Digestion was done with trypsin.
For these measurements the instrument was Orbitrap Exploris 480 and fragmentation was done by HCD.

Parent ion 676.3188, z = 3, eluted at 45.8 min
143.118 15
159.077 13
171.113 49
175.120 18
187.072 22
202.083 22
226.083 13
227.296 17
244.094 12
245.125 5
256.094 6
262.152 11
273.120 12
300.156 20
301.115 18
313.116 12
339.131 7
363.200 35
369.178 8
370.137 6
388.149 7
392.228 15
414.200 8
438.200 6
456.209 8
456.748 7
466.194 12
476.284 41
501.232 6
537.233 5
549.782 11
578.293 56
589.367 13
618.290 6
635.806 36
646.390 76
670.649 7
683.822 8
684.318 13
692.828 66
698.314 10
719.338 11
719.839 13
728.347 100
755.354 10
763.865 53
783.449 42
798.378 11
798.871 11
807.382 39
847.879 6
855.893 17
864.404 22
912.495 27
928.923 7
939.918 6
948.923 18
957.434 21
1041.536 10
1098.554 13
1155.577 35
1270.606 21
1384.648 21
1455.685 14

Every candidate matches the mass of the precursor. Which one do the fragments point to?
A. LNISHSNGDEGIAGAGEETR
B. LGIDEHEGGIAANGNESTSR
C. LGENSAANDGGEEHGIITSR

Chosen: C (LGENSAANDGGEEHGIITSR).

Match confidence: very strong, 99%
Interpreted peaks:
728.347 y14++
646.390 y6
692.828 y13++
578.293 y11++
763.865 y15++
171.113 b2
783.449 y7
476.284 y4
807.382 y16++
635.806 y12++
1155.577 y11
363.200 y3
912.495 y8
187.072 int GE
864.404 y17++
202.083 int NS
957.434 y19++
1384.648 y13
1270.606 y12
300.156 b3
175.120 y1
301.115 int GEN
948.923 y19-NH3++
855.893 y17-NH3++
392.228 y7++
143.118 a2
1455.685 y14
159.077 int SA
684.318 y13-NH3++
719.839 y14-NH3++
589.367 y5
1098.554 y10
226.083 int EN-H2O
244.094 int EN
273.120 int NSA
798.871 y16-NH3++
262.152 y2
549.782 y10++
719.338 y14-H2O++
798.378 y16-H2O++
755.354 y15-NH3++
1041.536 y9
683.822 y13-H2O++
414.200 b4
456.748 y8++
388.149 int GENS
670.649 precursor-NH3+++
928.923 y18++
501.232 b5
245.125 y2-NH3